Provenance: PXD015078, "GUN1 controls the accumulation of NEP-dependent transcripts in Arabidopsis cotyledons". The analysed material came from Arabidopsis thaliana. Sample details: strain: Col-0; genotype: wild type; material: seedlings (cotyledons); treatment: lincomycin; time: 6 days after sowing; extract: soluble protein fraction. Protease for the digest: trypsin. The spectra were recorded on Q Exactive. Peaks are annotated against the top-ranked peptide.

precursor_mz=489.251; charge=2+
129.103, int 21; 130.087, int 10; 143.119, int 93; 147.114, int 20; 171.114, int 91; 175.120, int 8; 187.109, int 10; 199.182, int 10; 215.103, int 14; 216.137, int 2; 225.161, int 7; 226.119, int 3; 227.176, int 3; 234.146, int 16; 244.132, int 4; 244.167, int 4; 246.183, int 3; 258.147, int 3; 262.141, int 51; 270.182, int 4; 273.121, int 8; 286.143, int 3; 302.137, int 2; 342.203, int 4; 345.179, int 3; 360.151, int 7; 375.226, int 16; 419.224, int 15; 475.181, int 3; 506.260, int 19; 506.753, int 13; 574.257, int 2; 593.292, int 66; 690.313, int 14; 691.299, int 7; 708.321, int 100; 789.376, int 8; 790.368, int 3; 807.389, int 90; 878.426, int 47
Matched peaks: y7 708.321 | a2 143.119 | b2 171.114 | y8 807.389 | y6 593.292 | y9 878.426 | y1-18 129.103 | y1 147.114 | y5 506.260 | y2 234.146 | y4 419.224 | y7-18 690.313 | int(VD) 215.103 | int(VD-28) 187.109 | y1-17 130.087 | int(SGQ) 273.121 | y8-18 789.376 | y7-17 691.299 | int(SSGQ) 360.151 | b3 270.182 | y8-17 790.368 | int(AVD) 286.143 | y3-17 345.179 | y2-18 216.137 | int(VDS) 302.137
Top candidate: VAVDSSGQSK
Probability: 0.99
Alternative assignments: none
Mods: none
Monoisotopic mass: 976.4825 Da
Residues the ladder does not order: G7-Q8